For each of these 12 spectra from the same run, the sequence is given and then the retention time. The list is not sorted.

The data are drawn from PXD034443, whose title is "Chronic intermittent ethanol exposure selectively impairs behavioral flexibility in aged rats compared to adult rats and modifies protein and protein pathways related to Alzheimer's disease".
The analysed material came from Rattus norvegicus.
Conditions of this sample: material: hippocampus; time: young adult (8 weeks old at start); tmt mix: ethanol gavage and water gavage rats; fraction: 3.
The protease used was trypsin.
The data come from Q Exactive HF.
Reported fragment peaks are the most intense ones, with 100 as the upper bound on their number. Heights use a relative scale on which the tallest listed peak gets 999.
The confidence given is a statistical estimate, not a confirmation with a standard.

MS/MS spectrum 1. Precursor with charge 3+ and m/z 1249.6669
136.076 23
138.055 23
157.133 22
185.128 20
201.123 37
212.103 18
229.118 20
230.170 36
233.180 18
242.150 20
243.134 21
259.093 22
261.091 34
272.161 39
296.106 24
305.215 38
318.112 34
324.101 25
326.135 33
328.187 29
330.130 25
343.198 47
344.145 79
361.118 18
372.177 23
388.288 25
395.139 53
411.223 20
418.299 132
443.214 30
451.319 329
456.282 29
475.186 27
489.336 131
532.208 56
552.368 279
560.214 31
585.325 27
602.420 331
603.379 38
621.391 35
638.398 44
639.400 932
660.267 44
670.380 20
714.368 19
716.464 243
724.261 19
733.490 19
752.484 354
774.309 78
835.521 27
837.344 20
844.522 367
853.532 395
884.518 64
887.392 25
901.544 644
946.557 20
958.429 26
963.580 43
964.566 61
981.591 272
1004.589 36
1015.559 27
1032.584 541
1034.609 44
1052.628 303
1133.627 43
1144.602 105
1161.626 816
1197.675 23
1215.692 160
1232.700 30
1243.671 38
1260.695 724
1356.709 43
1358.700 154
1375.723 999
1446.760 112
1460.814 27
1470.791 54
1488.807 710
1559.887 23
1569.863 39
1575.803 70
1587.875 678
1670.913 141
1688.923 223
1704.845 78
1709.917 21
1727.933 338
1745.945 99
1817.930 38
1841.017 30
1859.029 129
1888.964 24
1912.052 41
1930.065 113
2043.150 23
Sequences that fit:
  [TMTpro]-LAINQGMEVDLVTGLAIEEAC[Carbamidomethyl]YAQTISTK[TMTpro], 99%
Interpreted peaks:
136.08 → imm. Y
157.13 → int AI-CO
185.13 → int AI
201.12 → int VT
229.12 → int EV
242.15 → int GLA
243.13 → int IE
259.09 → int EE
261.09 → int ME
272.16 → int TGL
296.11 → int C[Carbamidomethyl]Y-CO
305.22 → whole tag
318.11 → int GME
324.10 → int C[Carbamidomethyl]Y
326.14 → int EVD-H2O
328.19 → int VDL
330.13 → int EEA
343.20 → int QTI
344.15 → int EVD
361.12 → int EAC[Carbamidomethyl]
372.18 → int IEE
395.14 → int AC[Carbamidomethyl]Y
418.30 → b1
443.21 → int AIEE
451.32 → y1
475.19 → int MEVD
489.34 → b2
552.37 → y2
602.42 → b3
621.39 → y3-H2O
639.40 → y3
716.46 → b4
752.48 → y4
835.52 → y5-H2O
844.52 → b5
853.53 → y5
884.52 → b6-NH3
901.54 → b6
963.58 → y6-H2O
964.57 → y6-NH3
981.59 → y6
1004.59 → a7
1015.56 → b7-NH3
1032.58 → b7
1034.61 → y7-H2O
1052.63 → y7
1133.63 → a8
1144.60 → b8-NH3
1161.63 → b8
1197.68 → y8-H2O
1215.69 → y8
1232.70 → a9
1243.67 → prec-H2O+++
1260.70 → b9
1358.70 → b10-NH3
1375.72 → b10
1446.76 → y10
1460.81 → a11
1470.79 → b11-H2O
1488.81 → b11
1559.89 → a12
1569.86 → b12-H2O
1575.80 → y11
1587.88 → b12
1670.91 → b13-H2O
1688.92 → b13
1704.85 → y12
1727.93 → b14-H2O
1745.95 → b14
1817.93 → y13
1841.02 → b15-H2O
1859.03 → b15
1888.96 → y14
1912.05 → b16-H2O
1930.07 → b16
2043.15 → b17
Elution time: 107.4 minutes

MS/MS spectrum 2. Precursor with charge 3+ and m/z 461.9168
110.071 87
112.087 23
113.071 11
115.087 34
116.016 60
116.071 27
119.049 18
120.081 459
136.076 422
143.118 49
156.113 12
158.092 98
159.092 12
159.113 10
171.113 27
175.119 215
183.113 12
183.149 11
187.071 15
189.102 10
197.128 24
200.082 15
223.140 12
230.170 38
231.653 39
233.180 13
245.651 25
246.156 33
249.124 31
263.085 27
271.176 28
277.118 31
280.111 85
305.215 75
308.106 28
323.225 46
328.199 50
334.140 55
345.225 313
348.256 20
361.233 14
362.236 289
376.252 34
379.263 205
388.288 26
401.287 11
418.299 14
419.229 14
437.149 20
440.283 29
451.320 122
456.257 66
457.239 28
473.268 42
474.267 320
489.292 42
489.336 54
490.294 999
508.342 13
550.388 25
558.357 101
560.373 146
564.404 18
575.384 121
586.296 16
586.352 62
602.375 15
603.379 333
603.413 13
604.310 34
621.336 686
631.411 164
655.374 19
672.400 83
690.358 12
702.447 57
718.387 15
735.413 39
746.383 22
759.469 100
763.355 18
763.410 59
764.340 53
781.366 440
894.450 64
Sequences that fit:
  [TMTpro]-GQLC[Carbamidomethyl]FEGLR, 99%
Interpreted peaks:
112.09 → imm. R-NH3
120.08 → imm. F
143.12 → int GL-CO
158.09 → y1-NH3
171.11 → int GL
175.12 → y1
187.07 → int EG
249.12 → int FE-CO
271.18 → y2-NH3
277.12 → int FE
280.11 → int C[Carbamidomethyl]F-CO
305.22 → whole tag
308.11 → int C[Carbamidomethyl]F
328.20 → y3-NH3
334.14 → int FEG
345.23 → y3
362.24 → b1
437.15 → int C[Carbamidomethyl]FE
456.26 → y4-H2O
457.24 → y4-NH3
473.27 → b2-NH3
474.27 → y4
490.29 → b2
575.38 → a3
586.35 → b3-NH3
603.38 → b3
604.31 → y5-NH3
621.34 → y5
735.41 → a4
746.38 → b4-NH3
763.36 → y6-H2O
763.41 → b4
764.34 → y6-NH3
781.37 → y6
894.45 → y7
Elution time: 71.6 minutes

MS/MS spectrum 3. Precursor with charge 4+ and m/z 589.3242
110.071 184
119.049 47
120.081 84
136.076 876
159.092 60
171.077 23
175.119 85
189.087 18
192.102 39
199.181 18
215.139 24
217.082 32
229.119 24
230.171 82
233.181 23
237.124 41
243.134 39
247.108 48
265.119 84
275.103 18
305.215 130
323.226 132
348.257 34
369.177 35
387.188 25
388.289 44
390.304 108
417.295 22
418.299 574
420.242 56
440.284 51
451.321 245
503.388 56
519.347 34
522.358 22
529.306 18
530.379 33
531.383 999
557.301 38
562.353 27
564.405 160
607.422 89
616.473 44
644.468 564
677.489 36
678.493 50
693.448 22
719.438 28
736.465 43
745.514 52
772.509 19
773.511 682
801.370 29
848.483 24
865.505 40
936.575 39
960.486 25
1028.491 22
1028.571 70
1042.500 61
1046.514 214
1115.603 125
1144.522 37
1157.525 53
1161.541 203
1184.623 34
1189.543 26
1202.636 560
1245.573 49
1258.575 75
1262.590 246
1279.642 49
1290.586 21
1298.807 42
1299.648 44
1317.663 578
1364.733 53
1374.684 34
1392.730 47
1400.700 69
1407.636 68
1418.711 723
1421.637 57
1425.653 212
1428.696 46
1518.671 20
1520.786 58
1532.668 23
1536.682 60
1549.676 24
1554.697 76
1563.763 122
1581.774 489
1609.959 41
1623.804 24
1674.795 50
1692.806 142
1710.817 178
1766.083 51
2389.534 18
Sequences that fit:
  [TMTpro]-LLLEYTDSSYEEK[TMTpro]R, 99%
Interpreted peaks:
136.08 → imm. Y
175.12 → y1
189.09 → int TD-CO
215.14 → int LE-CO
217.08 → int TD
237.12 → int YT-CO
243.13 → int LE
247.11 → int YT-H2O
265.12 → int YT
305.22 → whole tag
390.30 → a1
418.30 → b1
503.39 → a2
531.38 → b2
562.35 → int EK[TMTpro]
607.42 → y2
616.47 → a3
644.47 → b3
719.44 → y3-NH3
736.47 → y3
745.51 → a4
773.51 → b4
848.48 → y4-NH3
865.51 → y4
936.58 → b5
960.49 → y13-NH3++
1028.57 → y5
1115.60 → y6
1184.62 → y7-H2O
1202.64 → y7
1299.65 → y8-H2O
1317.66 → y8
1400.70 → y9-H2O
1418.71 → y9
1563.76 → y10-H2O
1581.77 → y10
1692.81 → y11-H2O
1710.82 → y11
Elution time: 80.0 minutes

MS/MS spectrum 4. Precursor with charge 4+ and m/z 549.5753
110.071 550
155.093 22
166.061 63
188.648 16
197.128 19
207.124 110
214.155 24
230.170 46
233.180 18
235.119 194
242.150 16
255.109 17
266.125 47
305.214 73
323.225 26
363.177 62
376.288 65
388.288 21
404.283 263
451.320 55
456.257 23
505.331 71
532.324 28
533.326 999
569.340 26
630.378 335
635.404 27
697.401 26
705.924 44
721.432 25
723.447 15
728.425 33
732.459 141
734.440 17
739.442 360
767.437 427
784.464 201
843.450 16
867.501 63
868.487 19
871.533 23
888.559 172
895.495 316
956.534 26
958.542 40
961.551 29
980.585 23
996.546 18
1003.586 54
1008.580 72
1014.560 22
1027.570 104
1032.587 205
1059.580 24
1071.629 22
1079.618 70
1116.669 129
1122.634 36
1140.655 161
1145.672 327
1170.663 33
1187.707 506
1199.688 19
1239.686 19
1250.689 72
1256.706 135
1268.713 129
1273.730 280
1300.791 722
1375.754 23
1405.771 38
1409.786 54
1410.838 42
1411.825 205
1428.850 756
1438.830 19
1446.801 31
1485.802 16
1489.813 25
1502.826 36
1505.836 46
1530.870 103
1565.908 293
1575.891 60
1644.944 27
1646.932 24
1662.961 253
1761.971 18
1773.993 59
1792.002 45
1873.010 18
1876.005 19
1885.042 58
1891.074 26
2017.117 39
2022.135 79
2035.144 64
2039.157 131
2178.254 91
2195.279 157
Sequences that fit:
  [TMTpro]-VEPHQLAIDRPSPK[TMTpro], 99%
Interpreted peaks:
110.07 → imm. H
207.12 → int PH-CO
214.16 → int QL-CO
235.12 → int PH
242.15 → int QL
266.13 → int HQ
305.21 → whole tag
363.18 → int PHQ
376.29 → a1
404.28 → b1
451.32 → y1
456.26 → int AIDR
505.33 → a2
533.33 → b2
630.38 → b3
635.40 → y3
705.92 → y10-H2O++
732.46 → y4
739.44 → a4
767.44 → b4
867.50 → a5
871.53 → y5-NH3
888.56 → y5
895.50 → b5
980.59 → a6
1003.59 → y6
1008.58 → b6
1079.62 → b7
1116.67 → y7
1187.71 → y8
1300.79 → y9
1410.84 → y10-H2O
1411.83 → y10-NH3
1428.85 → y10
1446.80 → b10-NH3
1565.91 → y11
1644.94 → y12-H2O
1662.96 → y12
1773.99 → y13-H2O
1792.00 → y13
2195.28 → prec
Elution time: 49.7 minutes

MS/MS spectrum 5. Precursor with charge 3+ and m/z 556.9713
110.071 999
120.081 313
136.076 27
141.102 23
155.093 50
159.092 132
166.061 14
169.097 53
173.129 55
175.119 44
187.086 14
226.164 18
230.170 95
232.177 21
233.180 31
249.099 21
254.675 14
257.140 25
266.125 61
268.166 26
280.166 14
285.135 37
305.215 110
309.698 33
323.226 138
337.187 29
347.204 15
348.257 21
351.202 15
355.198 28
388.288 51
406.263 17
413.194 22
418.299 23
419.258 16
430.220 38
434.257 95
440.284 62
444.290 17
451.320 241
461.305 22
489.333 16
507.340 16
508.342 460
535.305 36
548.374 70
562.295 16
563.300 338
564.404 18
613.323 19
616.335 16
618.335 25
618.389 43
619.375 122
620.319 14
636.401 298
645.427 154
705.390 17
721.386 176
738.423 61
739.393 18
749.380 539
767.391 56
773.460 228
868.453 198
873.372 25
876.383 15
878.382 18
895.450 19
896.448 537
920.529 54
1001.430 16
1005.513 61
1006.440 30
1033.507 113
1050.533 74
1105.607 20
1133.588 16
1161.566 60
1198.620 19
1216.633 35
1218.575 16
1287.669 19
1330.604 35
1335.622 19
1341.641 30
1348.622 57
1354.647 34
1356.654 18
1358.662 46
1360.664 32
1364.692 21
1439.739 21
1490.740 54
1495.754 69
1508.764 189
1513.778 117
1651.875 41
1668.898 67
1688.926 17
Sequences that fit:
  [TMTpro]-EEWFHQGK[TMTpro], 99%
Interpreted peaks:
110.07 → imm. H
120.08 → imm. F
159.09 → imm. W
226.16 → y1++
254.68 → y2++
257.14 → int FH-CO
266.13 → int HQ
285.14 → int FH
305.22 → whole tag
406.26 → a1
413.19 → int FHQ
434.26 → b1
451.32 → y1
508.34 → y2
535.31 → a2
563.30 → b2
618.39 → y3-H2O
619.38 → y3-NH3
636.40 → y3
721.39 → a3
749.38 → b3
773.46 → y4
868.45 → a4
896.45 → b4
920.53 → y5
1005.51 → a5
1033.51 → b5
1161.57 → b6
1668.90 → prec
Elution time: 55.3 minutes

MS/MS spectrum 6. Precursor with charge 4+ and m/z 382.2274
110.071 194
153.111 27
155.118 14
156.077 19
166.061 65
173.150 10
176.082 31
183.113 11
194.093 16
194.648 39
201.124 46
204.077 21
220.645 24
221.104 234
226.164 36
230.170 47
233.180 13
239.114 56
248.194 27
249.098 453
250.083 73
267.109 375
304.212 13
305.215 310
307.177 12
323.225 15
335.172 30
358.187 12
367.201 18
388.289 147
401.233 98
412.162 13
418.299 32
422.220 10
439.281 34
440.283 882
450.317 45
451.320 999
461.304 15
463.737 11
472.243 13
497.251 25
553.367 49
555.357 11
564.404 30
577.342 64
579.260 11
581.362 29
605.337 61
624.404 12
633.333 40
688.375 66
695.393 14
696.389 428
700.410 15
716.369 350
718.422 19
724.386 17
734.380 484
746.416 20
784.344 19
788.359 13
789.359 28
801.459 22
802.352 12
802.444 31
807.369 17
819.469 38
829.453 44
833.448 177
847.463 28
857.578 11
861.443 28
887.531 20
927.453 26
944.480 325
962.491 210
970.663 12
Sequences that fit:
  [TMTpro]-EHYIDLK[TMTpro], 90%
Interpreted peaks:
110.07 → imm. H
226.16 → y1++
305.22 → whole tag
451.32 → y1
564.40 → y2
716.37 → b3-H2O
734.38 → b3
819.47 → a4
829.45 → b4-H2O
847.46 → b4
944.48 → b5-H2O
962.49 → b5
Elution time: 46.0 minutes

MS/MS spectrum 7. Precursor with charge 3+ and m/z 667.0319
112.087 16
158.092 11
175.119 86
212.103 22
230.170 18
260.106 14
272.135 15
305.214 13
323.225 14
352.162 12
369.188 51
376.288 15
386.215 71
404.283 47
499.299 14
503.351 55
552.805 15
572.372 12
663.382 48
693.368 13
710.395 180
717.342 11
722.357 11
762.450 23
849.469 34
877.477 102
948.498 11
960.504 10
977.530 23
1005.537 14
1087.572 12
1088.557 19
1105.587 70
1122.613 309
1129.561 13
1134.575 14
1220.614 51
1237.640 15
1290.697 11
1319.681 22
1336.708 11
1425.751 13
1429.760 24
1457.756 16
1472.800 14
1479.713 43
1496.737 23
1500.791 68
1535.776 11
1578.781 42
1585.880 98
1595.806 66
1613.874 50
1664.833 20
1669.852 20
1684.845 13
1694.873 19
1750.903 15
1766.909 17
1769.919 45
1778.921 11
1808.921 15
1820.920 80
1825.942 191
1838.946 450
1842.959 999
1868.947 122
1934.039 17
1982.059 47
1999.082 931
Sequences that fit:
  [TMTpro]-VVC[Carbamidomethyl]VDQQRPNIPNR, 99%
Interpreted peaks:
112.09 → imm. R-NH3
158.09 → y1-NH3
175.12 → y1
272.14 → y2-NH3
305.21 → whole tag
369.19 → y3-NH3
376.29 → a1
386.22 → y3
404.28 → b1
499.30 → y4
503.35 → b2
663.38 → b3
693.37 → y6-NH3
710.40 → y6
762.45 → b4
849.47 → y7-NH3
877.48 → b5
977.53 → y8-NH3
1005.54 → b6
1105.59 → y9-NH3
1122.61 → y9
1220.61 → y10-NH3
1237.64 → y10
1319.68 → y11-NH3
1336.71 → y11
1472.80 → a10
1479.71 → y12-NH3
1496.74 → y12
1500.79 → b10
1578.78 → y13-NH3
1585.88 → a11
1595.81 → y13
1613.87 → b11
1999.08 → prec
Elution time: 49.6 minutes

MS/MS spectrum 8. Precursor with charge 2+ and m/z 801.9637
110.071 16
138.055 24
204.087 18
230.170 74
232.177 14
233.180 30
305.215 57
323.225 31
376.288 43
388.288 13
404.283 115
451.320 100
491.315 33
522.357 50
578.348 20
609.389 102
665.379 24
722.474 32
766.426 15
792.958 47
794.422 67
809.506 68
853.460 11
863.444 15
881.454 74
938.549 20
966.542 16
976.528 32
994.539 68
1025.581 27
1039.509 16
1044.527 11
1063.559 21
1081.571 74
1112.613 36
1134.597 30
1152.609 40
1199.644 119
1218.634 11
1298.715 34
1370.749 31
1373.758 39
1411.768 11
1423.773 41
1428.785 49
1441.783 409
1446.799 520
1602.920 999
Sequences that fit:
  [TMTpro]-VSSSESLSAK[TMTpro], 99%
Interpreted peaks:
305.22 → whole tag
376.29 → a1
404.28 → b1
451.32 → y1
491.32 → b2
522.36 → y2
578.35 → b3
609.39 → y3
665.38 → b4
722.47 → y4
766.43 → a5
792.96 → prec-H2O++
794.42 → b5
809.51 → y5
853.46 → a6
863.44 → b6-H2O
881.45 → b6
938.55 → y6
966.54 → a7
976.53 → b7-H2O
994.54 → b7
1025.58 → y7
1063.56 → b8-H2O
1081.57 → b8
1112.61 → y8
1134.60 → b9-H2O
1152.61 → b9
1199.64 → y9
1602.92 → prec
Elution time: 51.6 minutes

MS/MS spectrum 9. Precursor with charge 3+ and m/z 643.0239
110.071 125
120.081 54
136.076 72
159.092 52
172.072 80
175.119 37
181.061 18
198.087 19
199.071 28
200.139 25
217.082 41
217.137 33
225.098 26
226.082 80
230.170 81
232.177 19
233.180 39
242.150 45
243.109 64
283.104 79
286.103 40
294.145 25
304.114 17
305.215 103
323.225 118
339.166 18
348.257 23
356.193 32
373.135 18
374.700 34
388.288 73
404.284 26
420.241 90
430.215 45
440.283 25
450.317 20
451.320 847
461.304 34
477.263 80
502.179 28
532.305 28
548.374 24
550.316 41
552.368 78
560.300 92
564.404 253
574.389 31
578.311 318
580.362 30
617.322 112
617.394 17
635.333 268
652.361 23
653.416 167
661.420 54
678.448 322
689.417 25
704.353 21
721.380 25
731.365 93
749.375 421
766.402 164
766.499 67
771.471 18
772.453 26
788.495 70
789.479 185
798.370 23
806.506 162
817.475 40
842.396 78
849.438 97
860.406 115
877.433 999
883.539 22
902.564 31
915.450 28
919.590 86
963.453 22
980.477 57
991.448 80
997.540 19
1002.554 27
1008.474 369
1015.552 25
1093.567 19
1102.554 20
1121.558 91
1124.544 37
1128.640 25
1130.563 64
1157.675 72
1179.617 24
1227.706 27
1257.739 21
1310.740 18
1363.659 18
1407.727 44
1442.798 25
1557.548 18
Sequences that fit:
  [TMTpro]-DGTGNQMLQNIK[TMTpro], 99%
Interpreted peaks:
172.07 → int GN
242.15 → int LQ
243.11 → int NQ
305.22 → whole tag
356.19 → int LQN
420.24 → b1
451.32 → y1
477.26 → b2
550.32 → a3
560.30 → b3-H2O
564.40 → y2
578.31 → b3
617.32 → b4-H2O
635.33 → b4
661.42 → y3-NH3
678.45 → y3
721.38 → a5
731.37 → b5-H2O
749.38 → b5
788.50 → y4-H2O
789.48 → y4-NH3
806.51 → y4
849.44 → a6
860.41 → b6-NH3
877.43 → b6
902.56 → y5-NH3
919.59 → y5
980.48 → a7
991.45 → b7-NH3
1008.47 → b7
1093.57 → a8
1121.56 → b8
1363.66 → b10
Elution time: 69.3 minutes

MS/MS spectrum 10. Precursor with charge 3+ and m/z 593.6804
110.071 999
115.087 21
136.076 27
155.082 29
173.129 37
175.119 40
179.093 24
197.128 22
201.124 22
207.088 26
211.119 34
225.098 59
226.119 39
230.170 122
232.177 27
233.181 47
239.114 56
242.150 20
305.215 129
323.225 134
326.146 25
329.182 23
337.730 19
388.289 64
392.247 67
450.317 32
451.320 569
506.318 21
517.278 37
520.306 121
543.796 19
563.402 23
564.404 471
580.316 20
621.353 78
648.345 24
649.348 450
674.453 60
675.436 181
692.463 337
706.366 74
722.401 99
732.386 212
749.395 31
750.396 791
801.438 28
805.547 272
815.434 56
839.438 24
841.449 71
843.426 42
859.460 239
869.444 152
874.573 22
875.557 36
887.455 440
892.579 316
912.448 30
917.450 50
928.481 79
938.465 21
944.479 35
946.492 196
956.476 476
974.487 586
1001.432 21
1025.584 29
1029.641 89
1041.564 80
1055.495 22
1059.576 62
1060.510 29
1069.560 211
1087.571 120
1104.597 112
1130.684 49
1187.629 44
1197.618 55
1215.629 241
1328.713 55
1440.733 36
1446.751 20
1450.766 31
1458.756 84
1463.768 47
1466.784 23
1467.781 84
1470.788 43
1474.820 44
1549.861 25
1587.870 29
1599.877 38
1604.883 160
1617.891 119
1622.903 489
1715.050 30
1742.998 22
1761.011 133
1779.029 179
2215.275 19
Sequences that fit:
  [TMTpro]-SQETHSLQLK[TMTpro], 99%
Interpreted peaks:
110.07 → imm. H
173.13 → int SL-CO
201.12 → int SL
207.09 → int HS-H2O
211.12 → int TH-CO
225.10 → int HS
239.11 → int TH
242.15 → int LQ
305.22 → whole tag
326.15 → int THS
329.18 → int SLQ
392.25 → b1
451.32 → y1
506.32 → y6-H2O++
520.31 → b2
564.40 → y2
621.35 → a3
649.35 → b3
674.45 → y3-H2O
675.44 → y3-NH3
692.46 → y3
722.40 → a4
732.39 → b4-H2O
750.40 → b4
805.55 → y4
859.46 → a5
869.44 → b5-H2O
874.57 → y5-H2O
875.56 → y5-NH3
887.46 → b5
892.58 → y5
946.49 → a6
956.48 → b6-H2O
974.49 → b6
1029.64 → y6
1059.58 → a7
1069.56 → b7-H2O
1087.57 → b7
1130.68 → y7
1187.63 → a8
1197.62 → b8-H2O
1215.63 → b8
1328.71 → b9
1779.03 → prec
Elution time: 45.8 minutes

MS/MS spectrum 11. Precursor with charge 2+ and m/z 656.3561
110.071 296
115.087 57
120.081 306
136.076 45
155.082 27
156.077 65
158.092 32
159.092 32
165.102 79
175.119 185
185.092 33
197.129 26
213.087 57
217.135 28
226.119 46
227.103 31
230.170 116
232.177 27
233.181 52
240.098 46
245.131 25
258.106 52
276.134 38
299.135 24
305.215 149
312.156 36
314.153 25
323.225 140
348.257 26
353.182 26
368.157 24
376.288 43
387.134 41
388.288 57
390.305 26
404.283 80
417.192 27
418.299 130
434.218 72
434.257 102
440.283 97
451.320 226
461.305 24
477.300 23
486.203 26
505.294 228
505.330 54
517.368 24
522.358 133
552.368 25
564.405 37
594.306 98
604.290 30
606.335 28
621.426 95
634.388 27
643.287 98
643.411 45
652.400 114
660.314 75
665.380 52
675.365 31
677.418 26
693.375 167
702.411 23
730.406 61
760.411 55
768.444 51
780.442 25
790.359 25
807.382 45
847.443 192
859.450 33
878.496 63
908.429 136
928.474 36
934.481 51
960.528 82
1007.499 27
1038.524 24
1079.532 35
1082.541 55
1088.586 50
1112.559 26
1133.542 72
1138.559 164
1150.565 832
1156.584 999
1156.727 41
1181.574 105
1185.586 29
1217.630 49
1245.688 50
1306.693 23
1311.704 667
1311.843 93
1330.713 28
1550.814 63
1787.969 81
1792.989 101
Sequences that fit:
  [TMTpro]-VTFPEC[Carbamidomethyl]VR, 99%
Interpreted peaks:
120.08 → imm. F
158.09 → y1-NH3
175.12 → y1
305.22 → whole tag
376.29 → a1
404.28 → b1
417.19 → y3-NH3
434.22 → y3
505.33 → b2
634.39 → b3-H2O
643.29 → y5-NH3
652.40 → b3
660.31 → y5
790.36 → y6-NH3
807.38 → y6
878.50 → b5
908.43 → y7
1038.52 → b6
1311.70 → prec
Elution time: 66.3 minutes

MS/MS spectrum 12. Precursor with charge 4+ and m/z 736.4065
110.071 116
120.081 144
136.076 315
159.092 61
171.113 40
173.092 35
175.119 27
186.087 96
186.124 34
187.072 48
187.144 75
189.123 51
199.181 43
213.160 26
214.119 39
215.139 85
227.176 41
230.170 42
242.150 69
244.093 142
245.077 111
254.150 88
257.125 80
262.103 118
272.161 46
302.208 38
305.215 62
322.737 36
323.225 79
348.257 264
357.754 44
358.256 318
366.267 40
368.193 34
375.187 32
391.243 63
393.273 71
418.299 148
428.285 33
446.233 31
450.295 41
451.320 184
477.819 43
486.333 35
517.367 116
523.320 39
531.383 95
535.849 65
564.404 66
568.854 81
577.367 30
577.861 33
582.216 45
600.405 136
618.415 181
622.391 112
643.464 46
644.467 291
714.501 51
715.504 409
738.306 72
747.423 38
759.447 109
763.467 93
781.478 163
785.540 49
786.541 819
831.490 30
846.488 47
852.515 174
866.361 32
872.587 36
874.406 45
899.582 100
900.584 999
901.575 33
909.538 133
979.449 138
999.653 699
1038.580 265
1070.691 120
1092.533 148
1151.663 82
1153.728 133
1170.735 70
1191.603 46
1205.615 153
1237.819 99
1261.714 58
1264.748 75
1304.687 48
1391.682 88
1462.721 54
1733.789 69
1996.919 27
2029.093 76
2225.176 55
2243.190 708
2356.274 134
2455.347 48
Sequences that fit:
  [TMTpro]-IVTYAGELLLQGVHDDVDIVLLQD, 99%
Interpreted peaks:
110.07 → imm. H
136.08 → imm. Y
244.09 → y2-H2O
245.08 → y2-NH3
262.10 → y2
305.22 → whole tag
375.19 → y3
418.30 → b1
517.37 → b2
600.41 → b3-H2O
618.42 → b3
763.47 → b4-H2O
781.48 → b4
852.52 → b5
909.54 → b6
1038.58 → b7
1151.66 → b8
1264.75 → b9
2029.09 → b16
2225.18 → b18-H2O
2243.19 → b18
2356.27 → b19
2455.35 → b20
Elution time: 108.6 minutes